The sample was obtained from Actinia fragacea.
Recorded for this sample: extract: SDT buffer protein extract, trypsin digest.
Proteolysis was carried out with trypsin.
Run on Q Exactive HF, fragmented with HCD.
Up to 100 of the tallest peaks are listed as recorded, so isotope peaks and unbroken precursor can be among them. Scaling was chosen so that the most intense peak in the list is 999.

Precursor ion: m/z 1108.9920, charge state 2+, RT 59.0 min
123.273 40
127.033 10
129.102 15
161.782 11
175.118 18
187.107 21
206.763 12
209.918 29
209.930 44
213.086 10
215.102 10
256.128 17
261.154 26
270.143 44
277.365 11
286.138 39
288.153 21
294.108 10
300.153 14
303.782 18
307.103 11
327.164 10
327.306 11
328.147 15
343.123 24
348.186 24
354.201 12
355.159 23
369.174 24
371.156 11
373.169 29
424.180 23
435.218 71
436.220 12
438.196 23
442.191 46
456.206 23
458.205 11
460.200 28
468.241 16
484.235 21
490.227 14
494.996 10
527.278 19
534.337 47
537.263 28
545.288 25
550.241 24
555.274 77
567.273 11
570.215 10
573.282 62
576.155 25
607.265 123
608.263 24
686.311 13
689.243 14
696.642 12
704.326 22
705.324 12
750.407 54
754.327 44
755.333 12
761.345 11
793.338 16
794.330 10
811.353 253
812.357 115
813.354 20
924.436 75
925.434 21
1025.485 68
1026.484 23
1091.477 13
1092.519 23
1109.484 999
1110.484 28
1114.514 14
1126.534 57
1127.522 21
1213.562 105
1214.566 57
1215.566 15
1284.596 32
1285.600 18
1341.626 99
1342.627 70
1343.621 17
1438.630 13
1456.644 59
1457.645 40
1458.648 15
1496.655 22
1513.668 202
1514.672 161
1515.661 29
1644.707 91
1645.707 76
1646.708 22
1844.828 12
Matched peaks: 811.353 -> y8+, 1513.668 -> y16+, 1514.672 -> y16+ isotope, 607.265 -> y6+, 812.357 -> y8+ isotope, 1213.562 -> y12+, 1341.626 -> y14+, 1644.707 -> y17+, 555.274 -> b6-H2O+, 1645.707 -> y17+ isotope, 924.436 -> y9+, 435.218 -> y4+, 1342.627 -> y14+ isotope, 1025.485 -> y10+, 573.282 -> b6+, 1456.644 -> y15+, 1214.566 -> y12+ isotope, 1126.534 -> y11+, 442.191 -> b5-H2O+, 270.143 -> int(SSL-H2O), 754.327 -> y7+, 1457.645 -> y15+ isotope, 286.138 -> b3+, 1284.596 -> y13+, 373.169 -> b4+, 460.200 -> b5+, 261.154 -> y2+, 545.288 -> a6+, 550.241 -> y5+, 608.263 -> y6+ isotope, 348.186 -> y3+, 355.159 -> b4-H2O+, 1026.484 -> y10+ isotope, 1496.655 -> y16-NH3+, 704.326 -> b7+, 1646.708 -> y17+ 2nd isotope, 187.107 -> int(VS), 925.434 -> y9+ isotope, 288.153 -> int(SSL), 813.354 -> y8+ 2nd isotope, 1285.600 -> y13+ isotope, 1343.621 -> y14+ 2nd isotope, 793.338 -> y8-H2O+, 1458.648 -> y15+ 2nd isotope, 1215.566 -> y12+ 2nd isotope, 129.102 -> y1-H2O+, 686.311 -> b7-H2O+, 1438.630 -> y15-H2O+, 755.333 -> y7+ isotope, 1844.828 -> y19+, 436.220 -> y4+ isotope, 705.324 -> b7+ isotope, 761.345 -> b8+, 794.330 -> y8-NH3+, 215.102 -> int(DV)
Top candidate: ADVSSLMGN[Deamidated]GASTTIGFGDSSNK - highly likely
Modifications: deamidation on N9
Elemental formula: C90H145N25O38S
Precursor error: -9.4 ppm
Intensity explained: 59%
Cleavages seen: 19 of 22
Source protein: Histone-binding protein N1/N2-like isoform X1 (LOC116293519, A0A6P8HW04)
Location: 453-475
Measured neutral mass: 2215.969 Da
Residues the ladder does not order: A1-V3, N22-K23